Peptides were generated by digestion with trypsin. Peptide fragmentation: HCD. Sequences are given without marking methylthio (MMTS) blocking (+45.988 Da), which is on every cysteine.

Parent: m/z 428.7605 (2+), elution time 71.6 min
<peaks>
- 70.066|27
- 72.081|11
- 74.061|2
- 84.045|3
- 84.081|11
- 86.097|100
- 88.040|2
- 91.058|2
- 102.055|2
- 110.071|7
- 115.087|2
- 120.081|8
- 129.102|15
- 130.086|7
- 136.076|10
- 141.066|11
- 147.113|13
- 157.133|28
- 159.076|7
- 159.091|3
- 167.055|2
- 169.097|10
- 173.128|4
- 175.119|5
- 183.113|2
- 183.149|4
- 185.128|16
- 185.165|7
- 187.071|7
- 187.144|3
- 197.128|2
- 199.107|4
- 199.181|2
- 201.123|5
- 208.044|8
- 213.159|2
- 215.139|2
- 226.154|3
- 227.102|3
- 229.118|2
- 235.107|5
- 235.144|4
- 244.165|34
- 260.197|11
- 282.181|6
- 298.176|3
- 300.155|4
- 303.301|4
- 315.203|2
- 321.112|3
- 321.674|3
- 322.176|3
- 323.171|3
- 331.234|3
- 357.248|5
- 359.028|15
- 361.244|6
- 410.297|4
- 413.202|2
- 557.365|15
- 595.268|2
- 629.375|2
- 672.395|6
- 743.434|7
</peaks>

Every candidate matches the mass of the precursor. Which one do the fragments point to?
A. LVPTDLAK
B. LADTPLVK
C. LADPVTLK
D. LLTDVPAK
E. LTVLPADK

The answer is C, LADPVTLK. b and y ions matched in the spectrum: 4 for A, 6 for B, 8 for C, 3 for D and 3 for E.

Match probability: 99%
Assignments: 147.11 = y1 +K; 260.20 = y2 +L; 361.24 = y3 +T; 557.37 = y5 +PV; 672.40 = y6 +D; 743.43 = y7 +A; 185.13 = b2 +LA; 300.16 = b3 +D; 129.10 = y1-18; 130.09 = y1-17; 157.13 = a2; 159.08 = AD-28 internal; 173.13 = VT-28 internal; 183.11 = VT-18 internal; 187.07 = AD internal; 187.14 = TL-28 internal; 197.13 = PV internal; 201.12 = VT internal; 215.14 = TL internal; 298.18 = PVT internal; 413.20 = DPVT internal; 70.07 = Imm-P; 72.08 = Imm-V; 74.06 = Imm-T; 84.08 = Imm-K-17; 86.10 = Imm-L/I; 88.04 = Imm-D